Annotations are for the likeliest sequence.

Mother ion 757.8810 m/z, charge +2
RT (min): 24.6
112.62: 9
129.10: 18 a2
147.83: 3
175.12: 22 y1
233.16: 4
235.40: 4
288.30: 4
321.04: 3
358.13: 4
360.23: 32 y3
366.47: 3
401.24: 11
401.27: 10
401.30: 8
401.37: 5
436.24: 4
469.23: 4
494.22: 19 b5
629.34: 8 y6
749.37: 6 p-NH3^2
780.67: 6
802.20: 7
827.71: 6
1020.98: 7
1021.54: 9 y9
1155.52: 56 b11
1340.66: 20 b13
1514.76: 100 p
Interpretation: GVTVDTYKPGDGKR plus a sodium ion in place of a proton (+21.982 Da), site not determined
Conf.: 30%
Not ruled out: n/a

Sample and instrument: Sample: Schistosoma mansoni. Sample details: material: esophageal fragment of adult worm; time: adult, 45 days after mouse infection. Proteins were subjected to digestion with trypsin. Acquisition instrument: Q Exactive HF.